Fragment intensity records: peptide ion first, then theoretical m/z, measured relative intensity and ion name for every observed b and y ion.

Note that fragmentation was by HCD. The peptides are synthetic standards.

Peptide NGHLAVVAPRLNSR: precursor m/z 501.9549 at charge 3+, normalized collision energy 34
1. 172.072: 1 = b2
2. 175.119: 16 = y1
3. 309.131: 20 = b3
4. 371.720: 2 = y6++
5. 407.238: 4 = y7++
6. 422.215: 5 = b4
7. 456.772: 10 = y8++
8. 489.278: 2 = y4
9. 493.252: 4 = b5
10. 506.307: 20 = y9++
11. 541.825: 100 = y10++
12. 592.320: 3 = b6
13. 598.367: 96 = y11++
14. 666.897: 8 = y12++
15. 695.407: 3 = y13++

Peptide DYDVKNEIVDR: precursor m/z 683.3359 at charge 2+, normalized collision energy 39
1. 175.119: 56 = y1
2. 279.098: 52 = b2
3. 290.146: 9 = y2
4. 389.214: 14 = y3
5. 394.124: 76 = b3
6. 437.243: 21 = y7++
7. 486.777: 8 = y8++
8. 493.193: 2 = b4
9. 502.298: 24 = y4
10. 544.291: 7 = y9++
11. 625.822: 6 = y10++
12. 631.341: 28 = y5
13. 745.384: 100 = y6
14. 864.373: 3 = b7
15. 873.479: 77 = y7
16. 972.547: 23 = y8
17. 1087.574: 25 = y9

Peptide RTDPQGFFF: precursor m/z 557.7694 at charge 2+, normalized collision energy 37
1. 166.086: 42 = y1
2. 258.156: 2 = b2
3. 299.651: 13 = b5++
4. 313.155: 30 = y2
5. 328.162: 10 = b6++
6. 373.183: 100 = b3
7. 470.236: 3 = b4
8. 475.230: 3 = b8++
9. 598.294: 18 = b5
10. 655.316: 92 = b6
11. 802.384: 64 = b7
12. 949.453: 9 = b8

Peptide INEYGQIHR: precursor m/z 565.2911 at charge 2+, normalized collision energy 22
1. 228.134: 50 = b2
2. 357.177: 50 = b3
3. 451.728: 25 = y7++
4. 508.749: 100 = y8++
5. 610.342: 75 = y5
6. 773.405: 75 = y6
7. 902.448: 75 = y7

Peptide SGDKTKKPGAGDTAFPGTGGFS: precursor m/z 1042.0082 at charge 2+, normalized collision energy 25
1. 388.183: 4 = b4
2. 468.209: 2 = y5
3. 489.230: 8 = b5
4. 525.230: 1 = y6
5. 617.325: 11 = b6
6. 622.283: 100 = y7
7. 731.370: 7 = b15++
8. 745.420: 28 = b7
9. 769.352: 14 = y8
10. 779.897: 5 = b16++
11. 808.407: 3 = b17++
12. 840.389: 1 = y9
13. 848.420: 1 = y18++
14. 858.931: 12 = b18++
15. 887.442: 8 = b19++
16. 912.468: 10 = y19++
17. 915.953: 11 = b20++
18. 941.436: 5 = y10
19. 969.981: 2 = y20++
20. 970.532: 4 = b10
21. 989.487: 33 = b21++
22. 998.492: 2 = y21++
23. 1027.553: 1 = b11
24. 1142.580: 9 = b12
25. 1243.628: 2 = b13
26. 1314.665: 7 = b14
27. 1338.596: 16 = y15
28. 1461.733: 32 = b15
29. 1466.691: 3 = y16

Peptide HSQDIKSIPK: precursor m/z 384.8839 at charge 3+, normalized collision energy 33
1. 147.113: 26 = y1
2. 225.098: 30 = b2
3. 244.166: 100 = y2
4. 286.692: 5 = y5++
5. 343.234: 8 = y6++
6. 353.157: 10 = b3
7. 357.250: 4 = y3
8. 398.701: 13 = b7++
9. 444.282: 17 = y4
10. 455.243: 3 = b8++
11. 468.184: 77 = b4
12. 572.377: 22 = y5
13. 581.268: 23 = b5
14. 709.363: 5 = b6

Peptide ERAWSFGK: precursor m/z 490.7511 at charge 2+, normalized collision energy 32
1. 147.113: 50 = y1
2. 204.134: 100 = y2
3. 286.151: 10 = b2
4. 315.653: 3 = b5++
5. 351.203: 24 = y3
6. 357.188: 7 = b3
7. 426.230: 34 = y7++
8. 438.235: 20 = y4
9. 543.267: 18 = b4
10. 624.314: 6 = y5
11. 630.299: 59 = b5
12. 695.351: 11 = y6
13. 777.368: 44 = b6
14. 834.389: 49 = b7

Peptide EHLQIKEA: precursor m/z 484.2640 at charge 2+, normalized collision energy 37
1. 219.098: 5 = y2
2. 267.109: 100 = b2
3. 311.171: 3 = b5++
4. 347.193: 38 = y3
5. 375.219: 10 = b6++
6. 380.193: 52 = b3
7. 419.743: 8 = y7++
8. 439.740: 4 = b7++
9. 460.277: 10 = y4
10. 508.251: 38 = b4
11. 588.335: 4 = y5
12. 621.336: 15 = b5
13. 701.419: 9 = y6

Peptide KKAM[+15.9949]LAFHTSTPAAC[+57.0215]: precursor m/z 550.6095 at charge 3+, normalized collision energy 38
1. 129.102: 15 = b2++
2. 179.048: 100 = y1
3. 250.086: 23 = y2
4. 257.197: 3 = b2
5. 328.234: 1 = b3
6. 472.263: 7 = b8++
7. 522.787: 5 = b9++
8. 566.303: 2 = b10++
9. 616.826: 3 = b11++
10. 806.459: 2 = b7
11. 943.518: 1 = b8

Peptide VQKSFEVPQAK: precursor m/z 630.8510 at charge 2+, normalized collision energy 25
1. 147.113: 7 = y1
2. 218.150: 10 = y2
3. 228.134: 85 = b2
4. 346.208: 1 = y3
5. 356.229: 14 = b3
6. 443.261: 100 = y4
7. 517.287: 100 = y9++
8. 522.280: 2 = b9++
9. 542.330: 20 = y5
10. 581.317: 25 = y10++
11. 590.330: 4 = b5
12. 671.372: 16 = y6
13. 719.372: 9 = b6
14. 818.441: 48 = y7
15. 905.473: 81 = y8
16. 1033.568: 60 = y9
17. 1043.552: 4 = b9
18. 1114.589: 2 = b10

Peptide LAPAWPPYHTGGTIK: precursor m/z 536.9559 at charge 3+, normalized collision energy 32
1. 147.113: 8 = y1
2. 185.128: 7 = b2
3. 260.197: 2 = y2
4. 357.201: 4 = y7++
5. 438.732: 2 = y8++
6. 475.287: 4 = y5
7. 487.259: 11 = y9++
8. 535.785: 100 = y10++
9. 576.335: 10 = y6
10. 596.301: 1 = b11++
11. 628.825: 10 = y11++
12. 664.343: 2 = y12++
13. 712.870: 2 = y13++
14. 713.394: 8 = y7
15. 876.457: 4 = y8
16. 896.466: 1 = b8
17. 973.510: 18 = y9
18. 1070.563: 23 = y10

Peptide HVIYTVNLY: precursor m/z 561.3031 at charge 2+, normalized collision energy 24
1. 182.081: 31 = y1
2. 237.135: 3 = b2
3. 295.165: 20 = y2
4. 350.219: 3 = b3
5. 357.203: 12 = b6++
6. 409.208: 5 = y3
7. 414.224: 22 = b7++
8. 470.766: 18 = b8++
9. 513.282: 6 = b4
10. 609.324: 1 = y5
11. 614.330: 19 = b5
12. 713.398: 23 = b6
13. 827.441: 100 = b7
14. 940.525: 28 = b8

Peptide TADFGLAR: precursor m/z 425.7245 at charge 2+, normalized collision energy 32
1. 173.092: 47 = b2
2. 175.119: 18 = y1
3. 246.156: 7 = y2
4. 282.169: 2 = y5++
5. 288.119: 22 = b3
6. 359.240: 6 = y3
7. 416.262: 49 = y4
8. 563.330: 76 = y5
9. 678.357: 100 = y6
10. 749.394: 17 = y7